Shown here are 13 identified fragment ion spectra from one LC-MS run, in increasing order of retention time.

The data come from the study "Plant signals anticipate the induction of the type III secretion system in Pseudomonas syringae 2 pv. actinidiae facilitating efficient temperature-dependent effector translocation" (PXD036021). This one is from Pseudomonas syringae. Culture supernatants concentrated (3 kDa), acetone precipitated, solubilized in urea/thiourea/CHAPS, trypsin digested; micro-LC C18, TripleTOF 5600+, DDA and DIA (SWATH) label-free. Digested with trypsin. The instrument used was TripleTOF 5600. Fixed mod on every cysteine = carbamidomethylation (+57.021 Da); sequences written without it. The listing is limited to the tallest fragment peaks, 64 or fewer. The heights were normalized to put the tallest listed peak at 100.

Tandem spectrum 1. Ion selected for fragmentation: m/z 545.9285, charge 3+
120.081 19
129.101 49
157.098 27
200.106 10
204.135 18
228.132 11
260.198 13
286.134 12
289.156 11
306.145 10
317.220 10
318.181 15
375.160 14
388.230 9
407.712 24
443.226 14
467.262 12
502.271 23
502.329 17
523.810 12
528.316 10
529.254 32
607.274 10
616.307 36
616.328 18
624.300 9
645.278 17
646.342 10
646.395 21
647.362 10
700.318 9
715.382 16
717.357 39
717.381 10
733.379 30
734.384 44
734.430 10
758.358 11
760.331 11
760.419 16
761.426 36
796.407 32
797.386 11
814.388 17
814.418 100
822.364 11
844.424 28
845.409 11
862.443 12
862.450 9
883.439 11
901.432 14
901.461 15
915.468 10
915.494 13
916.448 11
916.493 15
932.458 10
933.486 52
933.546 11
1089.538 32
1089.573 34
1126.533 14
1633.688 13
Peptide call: TGFSVDQSPTNNVNR
P(correct): 0.99
Share of listed intensity explained: 31% | Bond coverage: 8 of 14
Peak annotations:
ion	m/z
imm. F	120.081
b3	306.145
b4-H2O	375.160
y3	388.230
y7++	407.712
y4	502.271
b6	607.274
y5	616.307
y6	717.357
y7-H2O	796.407
y7-NH3	797.386
y7	814.418
b8	822.364
y8-H2O	883.439
y8	901.461
y10-H2O	1126.533

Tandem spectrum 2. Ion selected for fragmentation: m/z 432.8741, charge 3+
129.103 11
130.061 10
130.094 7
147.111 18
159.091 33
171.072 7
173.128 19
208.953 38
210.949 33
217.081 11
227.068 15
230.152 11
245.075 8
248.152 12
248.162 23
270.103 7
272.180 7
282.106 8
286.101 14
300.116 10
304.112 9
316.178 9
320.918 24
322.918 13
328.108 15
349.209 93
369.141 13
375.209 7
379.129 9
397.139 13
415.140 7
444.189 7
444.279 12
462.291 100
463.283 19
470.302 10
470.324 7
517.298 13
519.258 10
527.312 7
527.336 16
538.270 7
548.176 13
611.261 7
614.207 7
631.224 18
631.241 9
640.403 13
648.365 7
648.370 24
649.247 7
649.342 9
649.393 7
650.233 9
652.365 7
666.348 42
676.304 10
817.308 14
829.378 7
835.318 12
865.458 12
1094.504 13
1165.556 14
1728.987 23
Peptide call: EDTSDTWITTK
P(correct): 0.90
Share of listed intensity explained: 48% | Bond coverage: 7 of 10
Peak annotations:
ion	m/z
y1-H2O	129.103
y1	147.111
imm. W	159.091
a2	217.081
b2-H2O	227.068
y2-H2O	230.152
b2	245.075
y2	248.162
int(DTS-H2O)	286.101
int(DTS)	304.112
y5-NH3++	316.178
b3-H2O	328.108
y3	349.209
y6++	375.209
b4-H2O	415.140
y4-H2O	444.279
y4	462.291
b5	548.176
b6-H2O	631.224
y5	648.370
b7-H2O	817.308
b7	835.318

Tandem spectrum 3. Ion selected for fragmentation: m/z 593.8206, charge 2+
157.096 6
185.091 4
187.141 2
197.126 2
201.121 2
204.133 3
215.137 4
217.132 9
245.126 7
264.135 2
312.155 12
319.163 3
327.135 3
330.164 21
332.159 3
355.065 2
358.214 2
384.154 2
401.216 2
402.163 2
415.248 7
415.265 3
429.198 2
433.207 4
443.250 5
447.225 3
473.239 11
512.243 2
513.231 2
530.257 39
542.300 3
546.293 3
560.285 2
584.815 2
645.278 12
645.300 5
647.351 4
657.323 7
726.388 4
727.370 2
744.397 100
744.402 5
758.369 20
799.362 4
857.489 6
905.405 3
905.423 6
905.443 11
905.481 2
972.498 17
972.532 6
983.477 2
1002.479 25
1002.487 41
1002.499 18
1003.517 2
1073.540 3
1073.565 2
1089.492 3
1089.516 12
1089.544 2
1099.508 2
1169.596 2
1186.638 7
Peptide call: LTDLPTVNSAR
P(correct): 0.99
Share of listed intensity explained: 20% | Bond coverage: 7 of 10
Peak annotations:
ion	m/z
a2	187.141
b2-H2O	197.126
b2	215.137
b3-H2O	312.155
b3	330.164
b4	443.250
y4	447.225
y5	546.293
parent-H2O++	584.815
y6	647.351
y7-H2O	726.388
y7-NH3	727.370
y7	744.402
y8	857.489
y9	972.498
y10	1073.565
parent	1186.638

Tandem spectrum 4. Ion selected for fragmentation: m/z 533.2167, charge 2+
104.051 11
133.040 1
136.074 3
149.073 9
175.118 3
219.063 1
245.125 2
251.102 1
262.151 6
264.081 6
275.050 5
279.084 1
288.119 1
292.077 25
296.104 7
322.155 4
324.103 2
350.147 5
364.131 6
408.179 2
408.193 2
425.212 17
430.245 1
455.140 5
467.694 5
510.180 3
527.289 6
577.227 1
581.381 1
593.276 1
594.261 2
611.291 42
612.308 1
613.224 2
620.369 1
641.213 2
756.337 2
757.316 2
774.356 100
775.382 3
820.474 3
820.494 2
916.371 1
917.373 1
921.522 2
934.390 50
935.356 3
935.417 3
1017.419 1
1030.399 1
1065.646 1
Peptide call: MCYWYSR
P(correct): 0.99
Share of listed intensity explained: 81% | Bond coverage: 6 of 6
Peak annotations:
ion	m/z
imm. M	104.051
imm. Y	136.074
y1	175.118
y2-NH3	245.125
int(YS)	251.102
y2	262.151
a2	264.081
b2	292.077
int(YW-CO)	322.155
int(YW)	350.147
y3	425.212
b3	455.140
y6++	467.694
int(CYW)	510.180
y4-H2O	593.276
y4-NH3	594.261
y4	611.291
a4	613.224
b4	641.213
y5-H2O	756.337
y5	774.356
y6-H2O	916.371
y6-H2O M+1	917.373
y6	934.390

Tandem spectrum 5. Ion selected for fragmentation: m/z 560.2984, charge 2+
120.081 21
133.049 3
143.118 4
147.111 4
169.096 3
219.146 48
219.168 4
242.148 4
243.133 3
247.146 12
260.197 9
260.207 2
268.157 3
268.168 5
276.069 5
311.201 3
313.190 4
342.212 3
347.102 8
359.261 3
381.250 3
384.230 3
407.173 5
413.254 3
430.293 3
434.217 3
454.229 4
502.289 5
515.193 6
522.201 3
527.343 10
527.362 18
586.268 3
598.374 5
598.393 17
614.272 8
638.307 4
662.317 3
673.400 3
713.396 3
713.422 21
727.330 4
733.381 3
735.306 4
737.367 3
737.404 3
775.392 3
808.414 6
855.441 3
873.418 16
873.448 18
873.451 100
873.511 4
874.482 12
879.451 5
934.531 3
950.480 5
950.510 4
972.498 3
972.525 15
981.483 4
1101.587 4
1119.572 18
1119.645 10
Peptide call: FVCDAPAVLK
P(correct): 0.99
Share of listed intensity explained: 39% | Bond coverage: 8 of 9
Peak annotations:
ion	m/z
imm. F	120.081
y1	147.111
a2	219.146
b2	247.146
y2	260.197
int(CDA)	347.102
y3	359.261
int(PAVL)	381.250
b3	407.173
b4	522.201
y5	527.362
y6	598.393
y7	713.422
y8-H2O	855.441
y8	873.448
y9	972.525

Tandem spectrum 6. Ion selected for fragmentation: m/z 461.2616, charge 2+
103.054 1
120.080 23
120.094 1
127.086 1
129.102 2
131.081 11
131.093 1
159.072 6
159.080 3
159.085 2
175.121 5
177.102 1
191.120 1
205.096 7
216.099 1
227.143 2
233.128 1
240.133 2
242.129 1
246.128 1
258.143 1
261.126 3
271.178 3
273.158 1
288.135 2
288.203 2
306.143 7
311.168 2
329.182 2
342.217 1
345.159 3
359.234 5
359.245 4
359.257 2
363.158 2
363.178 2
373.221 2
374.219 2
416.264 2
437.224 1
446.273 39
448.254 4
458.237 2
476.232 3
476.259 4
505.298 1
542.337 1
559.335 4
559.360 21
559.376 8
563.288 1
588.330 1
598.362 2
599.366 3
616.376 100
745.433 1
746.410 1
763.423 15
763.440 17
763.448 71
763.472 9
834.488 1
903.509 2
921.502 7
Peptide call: SAFGLSAIR
P(correct): 0.99
Share of listed intensity explained: 73% | Bond coverage: 8 of 8
Peak annotations:
ion	m/z
imm. F	120.080
a2	131.081
b2	159.080
y1	175.121
int(FG-CO)	177.102
int(FG)	205.096
y2-NH3	271.178
b3-H2O	288.135
y2	288.203
b3	306.143
int(GLSA)	329.182
y3-NH3	342.217
b4-H2O	345.159
y3	359.245
y7-H2O++	373.221
y4	446.273
b5-H2O	458.237
b5	476.259
y5-NH3	542.337
y5	559.360
b6	563.288
y6-H2O	598.362
y6-NH3	599.366
y6	616.376
y7-H2O	745.433
y7-NH3	746.410
y7	763.448
y8	834.488

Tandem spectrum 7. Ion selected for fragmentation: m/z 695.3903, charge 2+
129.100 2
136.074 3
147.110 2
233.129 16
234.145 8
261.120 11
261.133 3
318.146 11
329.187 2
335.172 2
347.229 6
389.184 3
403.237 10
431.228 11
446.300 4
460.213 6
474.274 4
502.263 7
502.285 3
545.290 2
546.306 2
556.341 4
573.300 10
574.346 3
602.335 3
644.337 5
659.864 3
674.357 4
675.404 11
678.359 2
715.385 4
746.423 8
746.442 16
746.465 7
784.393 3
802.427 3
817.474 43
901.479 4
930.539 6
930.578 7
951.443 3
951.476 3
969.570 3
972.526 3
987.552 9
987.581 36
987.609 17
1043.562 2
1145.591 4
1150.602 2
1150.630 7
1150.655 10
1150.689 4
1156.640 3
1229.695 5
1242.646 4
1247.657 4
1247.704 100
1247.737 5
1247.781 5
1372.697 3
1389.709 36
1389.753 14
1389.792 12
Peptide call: AAPYGLAATQVLSK
P(correct): 0.99
Share of listed intensity explained: 58% | Bond coverage: 12 of 13
Peak annotations:
ion	m/z
imm. Y	136.074
y2	234.145
int(PYG)	318.146
y3	347.229
int(APYG)	389.184
int(PYGL)	431.228
y4	446.300
b5	460.213
int(PYGLA)	502.263
y5-H2O	556.341
b6	573.300
y5	574.346
b7	644.337
y13++	659.864
y6	675.404
b8	715.385
y7	746.442
y8	817.474
y9	930.578
y10-H2O	969.570
y10	987.581
b11	1043.562
y11	1150.655
b12	1156.640
y12-H2O	1229.695
y12	1247.704

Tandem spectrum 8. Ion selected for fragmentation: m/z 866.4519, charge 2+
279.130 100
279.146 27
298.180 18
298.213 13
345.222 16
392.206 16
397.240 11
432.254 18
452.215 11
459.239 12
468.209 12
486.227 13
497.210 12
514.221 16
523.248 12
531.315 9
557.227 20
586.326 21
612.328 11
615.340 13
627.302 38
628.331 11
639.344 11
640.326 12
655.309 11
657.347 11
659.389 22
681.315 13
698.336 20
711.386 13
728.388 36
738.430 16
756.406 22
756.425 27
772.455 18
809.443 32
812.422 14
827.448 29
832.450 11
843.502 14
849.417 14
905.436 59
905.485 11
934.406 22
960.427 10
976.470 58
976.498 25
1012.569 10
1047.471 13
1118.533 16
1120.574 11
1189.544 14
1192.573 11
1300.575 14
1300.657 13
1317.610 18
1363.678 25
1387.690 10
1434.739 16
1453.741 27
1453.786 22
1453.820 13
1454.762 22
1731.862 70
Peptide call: ALLAGNDSM[+15.9949]ALGAVSAVR
P(correct): 0.90
Share of listed intensity explained: 13% | Bond coverage: 8 of 17
Peak annotations:
ion	m/z
b3	298.213
y3	345.222
y4	432.254
y5	531.315
y7	659.389
y8	772.455
y9	843.502
b10	960.427
b14	1300.657
y14	1363.678
b15	1387.690

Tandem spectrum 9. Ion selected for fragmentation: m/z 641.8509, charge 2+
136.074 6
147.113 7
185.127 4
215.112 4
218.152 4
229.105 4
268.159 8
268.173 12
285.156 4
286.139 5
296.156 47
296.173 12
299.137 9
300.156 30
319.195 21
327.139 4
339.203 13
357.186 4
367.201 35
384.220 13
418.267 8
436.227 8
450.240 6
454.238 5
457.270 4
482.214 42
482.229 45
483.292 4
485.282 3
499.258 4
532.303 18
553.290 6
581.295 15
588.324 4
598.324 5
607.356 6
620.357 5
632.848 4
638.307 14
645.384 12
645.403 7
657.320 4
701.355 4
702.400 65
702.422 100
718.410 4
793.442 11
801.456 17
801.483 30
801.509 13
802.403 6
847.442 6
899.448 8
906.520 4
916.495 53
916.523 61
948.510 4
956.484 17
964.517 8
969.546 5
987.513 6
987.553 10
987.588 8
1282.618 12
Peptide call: [-17.0265]-QALADVGLNVTAK
P(correct): 0.99
Share of listed intensity explained: 55% | Bond coverage: 10 of 12
Peak annotations:
ion	m/z
y1	147.113
int(AL)	185.127
y2	218.152
int(GLN)	285.156
int(ADV)	286.139
b3	296.156
int(LAD)	300.156
y3	319.195
a4	339.203
b4	367.201
y4	418.267
y9-NH3++	450.240
b5	482.229
y5	532.303
b6	581.295
parent-H2O++	632.848
b7	638.307
y6	645.384
y7	702.422
y8	801.483
b9-H2O	847.442
y9	916.523
b10	964.517
y10-H2O	969.546
y10	987.553

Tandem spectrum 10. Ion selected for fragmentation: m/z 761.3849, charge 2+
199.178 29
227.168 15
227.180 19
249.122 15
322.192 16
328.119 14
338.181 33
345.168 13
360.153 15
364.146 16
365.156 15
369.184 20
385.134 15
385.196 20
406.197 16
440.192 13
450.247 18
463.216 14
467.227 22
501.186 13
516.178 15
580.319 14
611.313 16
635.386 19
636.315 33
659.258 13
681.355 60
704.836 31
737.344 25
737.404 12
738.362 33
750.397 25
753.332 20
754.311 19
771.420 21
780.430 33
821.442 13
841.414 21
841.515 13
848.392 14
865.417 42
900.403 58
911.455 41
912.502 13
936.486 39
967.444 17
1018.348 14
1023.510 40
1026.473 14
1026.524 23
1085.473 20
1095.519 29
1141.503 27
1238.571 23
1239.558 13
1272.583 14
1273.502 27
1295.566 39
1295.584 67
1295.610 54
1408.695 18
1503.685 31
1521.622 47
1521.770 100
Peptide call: ILGPDDMVTLEYR
P(correct): 0.99
Share of listed intensity explained: 37% | Bond coverage: 11 of 12
Peak annotations:
ion	m/z
a2	199.178
b2	227.180
y2	338.181
int(GPDD)	385.134
int(LEY)	406.197
y3	467.227
y4	580.319
b6	611.313
y5	681.355
y12++	704.836
y6	780.430
b8	841.414
y7	911.455
y8	1026.473
y9	1141.503
y10	1238.571
y11	1295.584
y12	1408.695
parent	1521.770

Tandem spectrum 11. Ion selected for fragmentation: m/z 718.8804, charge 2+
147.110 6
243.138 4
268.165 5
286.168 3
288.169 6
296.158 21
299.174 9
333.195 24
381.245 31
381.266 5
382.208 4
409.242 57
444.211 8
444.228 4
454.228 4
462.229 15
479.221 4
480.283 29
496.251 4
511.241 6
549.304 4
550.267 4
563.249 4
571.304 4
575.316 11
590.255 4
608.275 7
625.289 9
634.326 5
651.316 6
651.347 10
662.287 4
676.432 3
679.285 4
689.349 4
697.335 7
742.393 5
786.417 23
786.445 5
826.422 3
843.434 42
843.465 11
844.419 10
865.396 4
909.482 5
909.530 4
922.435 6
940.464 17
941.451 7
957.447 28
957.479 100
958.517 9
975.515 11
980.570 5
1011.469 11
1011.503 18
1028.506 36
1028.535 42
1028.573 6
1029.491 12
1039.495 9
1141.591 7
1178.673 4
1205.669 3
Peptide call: [-17.0265]-QALLANGPNLEWK
P(correct): 0.99
Share of listed intensity explained: 65% | Bond coverage: 10 of 12
Peak annotations:
ion	m/z
y1	147.110
a3	268.165
b3	296.158
y2	333.195
a4	381.245
int(GPNL)	382.208
b4	409.242
y3-H2O	444.228
int(PNLE)	454.228
y3	462.229
b5	480.283
y10++	571.304
y4	575.316
b7-NH3	634.326
b7	651.347
y5	689.349
y6	786.417
y7-NH3	826.422
y7	843.434
b9-H2O	844.419
y8-NH3	940.464
y8	957.479
b10-NH3	958.517
b10	975.515
y9-NH3	1011.503
y9	1028.506
y10	1141.591

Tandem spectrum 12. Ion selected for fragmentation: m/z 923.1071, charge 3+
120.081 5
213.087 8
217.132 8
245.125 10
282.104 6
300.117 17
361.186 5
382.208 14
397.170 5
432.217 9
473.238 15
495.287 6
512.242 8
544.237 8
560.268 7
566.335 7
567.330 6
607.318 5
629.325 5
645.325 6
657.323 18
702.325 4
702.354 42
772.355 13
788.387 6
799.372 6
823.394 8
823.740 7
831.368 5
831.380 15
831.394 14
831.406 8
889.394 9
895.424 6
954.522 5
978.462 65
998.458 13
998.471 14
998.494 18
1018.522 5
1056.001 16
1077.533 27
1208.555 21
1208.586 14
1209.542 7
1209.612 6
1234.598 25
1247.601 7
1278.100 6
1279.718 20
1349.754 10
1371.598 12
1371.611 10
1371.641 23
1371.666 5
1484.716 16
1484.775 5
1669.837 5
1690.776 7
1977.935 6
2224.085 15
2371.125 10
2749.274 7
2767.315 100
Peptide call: DPSPFIDPNDGKLYMVFEGNVAGER
P(correct): 0.99
Share of listed intensity explained: 65% | Bond coverage: 17 of 24
Peak annotations:
ion	m/z
imm. F	120.081
b2	213.087
b3-H2O	282.104
b3	300.117
y3	361.186
b4	397.170
y4	432.217
int(PFID)	473.238
b5	544.237
a6	629.325
y6	645.325
b6	657.323
y7	702.354
b7	772.355
y8	831.394
b16++	895.424
y9	978.462
y18++	998.494
y19++	1056.001
y10	1077.533
y11	1208.586
y22++	1234.598
y23++	1278.100
y12	1371.641
y13	1484.716
y15	1669.837
b15	1690.776
y18-H2O	1977.935
y20	2224.085
y21	2371.125
parent	2767.315

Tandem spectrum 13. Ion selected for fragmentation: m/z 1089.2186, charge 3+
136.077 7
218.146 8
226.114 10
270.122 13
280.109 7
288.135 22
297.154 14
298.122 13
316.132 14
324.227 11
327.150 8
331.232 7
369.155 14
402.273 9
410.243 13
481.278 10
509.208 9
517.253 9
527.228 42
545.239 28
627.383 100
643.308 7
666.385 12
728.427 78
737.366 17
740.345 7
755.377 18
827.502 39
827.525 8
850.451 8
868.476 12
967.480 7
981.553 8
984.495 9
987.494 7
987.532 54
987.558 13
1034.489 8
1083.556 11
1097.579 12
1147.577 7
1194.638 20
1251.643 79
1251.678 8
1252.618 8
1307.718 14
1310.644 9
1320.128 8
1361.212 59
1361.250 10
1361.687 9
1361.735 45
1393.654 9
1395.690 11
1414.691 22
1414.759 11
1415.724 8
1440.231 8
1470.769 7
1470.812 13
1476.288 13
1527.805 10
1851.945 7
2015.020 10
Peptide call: EWAGTPILLNDKGDIDLYYTCVTPGAAIAK
P(correct): 0.99
Share of listed intensity explained: 69% | Bond coverage: 15 of 29
Peak annotations:
ion	m/z
imm. Y	136.077
y2	218.146
a2	288.135
int(PGAA)	297.154
b2-H2O	298.122
b2	316.132
int(PIL)	324.227
y3	331.232
b3-H2O	369.155
y4	402.273
int(PGAAI)	410.243
int(PGAAIA)	481.278
b5-H2O	527.228
b5	545.239
y7	627.383
int(PILLND)	666.385
y8	728.427
b7-H2O	737.366
b7	755.377
y9	827.502
b8-H2O	850.451
b9	981.553
y10	987.532
parent-NH3+++	1083.556
y12	1251.643
b23++	1320.128
y25++	1361.212
y13	1414.691
y27++	1440.231
y14	1527.805
b17	1851.945
b18	2015.020